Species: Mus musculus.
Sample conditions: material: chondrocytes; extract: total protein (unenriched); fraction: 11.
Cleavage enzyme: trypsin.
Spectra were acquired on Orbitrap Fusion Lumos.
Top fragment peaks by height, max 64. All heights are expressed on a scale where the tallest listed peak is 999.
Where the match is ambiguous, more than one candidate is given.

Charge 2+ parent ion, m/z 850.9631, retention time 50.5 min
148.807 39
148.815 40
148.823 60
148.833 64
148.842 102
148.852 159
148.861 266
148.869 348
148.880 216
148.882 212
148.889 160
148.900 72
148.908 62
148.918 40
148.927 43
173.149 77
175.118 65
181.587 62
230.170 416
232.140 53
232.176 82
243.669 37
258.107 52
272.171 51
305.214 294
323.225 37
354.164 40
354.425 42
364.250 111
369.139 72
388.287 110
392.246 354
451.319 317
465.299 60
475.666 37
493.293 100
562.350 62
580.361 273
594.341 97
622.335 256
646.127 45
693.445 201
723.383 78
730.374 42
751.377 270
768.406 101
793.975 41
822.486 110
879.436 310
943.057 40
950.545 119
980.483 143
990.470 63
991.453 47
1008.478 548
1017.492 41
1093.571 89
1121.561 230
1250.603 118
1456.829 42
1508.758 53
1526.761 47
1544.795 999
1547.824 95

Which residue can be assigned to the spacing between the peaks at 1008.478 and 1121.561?
The interval measures 113.083 and matches leucine or isoleucine (L/I), residue mass 113.084.

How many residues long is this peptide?
The peptide has 9 residues.

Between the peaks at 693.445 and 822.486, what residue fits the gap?
The match is glutamate (E): gap 129.041, residue mass 129.043.

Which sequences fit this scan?
[TMTpro]-STEEQEIEK[TMTpro] [high, 99%]

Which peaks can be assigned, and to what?
451.32 is y1, 580.36 is y2, 693.45 is y3, 822.49 is y4, 950.55 is y5, 392.25 is b1, 493.29 is b2, 622.34 is b3, 751.38 is b4, 879.44 is b5, 1008.48 is b6, 1121.56 is b7, 1250.60 is b8, 562.35 is y2-H2O, 990.47 is b6-H2O, 991.45 is b6-NH3, 364.25 is a1, 465.30 is a2, 594.34 is a3, 723.38 is a4, 980.48 is a6, 1093.57 is a7, 258.11 is int EQ, 305.21 is intact tag

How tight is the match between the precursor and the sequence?
The calculated value is m/z 850.9635, and the resulting error is -0.5 ppm.

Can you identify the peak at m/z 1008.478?
That peak, m/z 1008.478, is b6: the first 6 residues (STEEQE), charge 1+.

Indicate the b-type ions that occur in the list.
b1, b2, b3, b4, b5, b6, b7 and b8.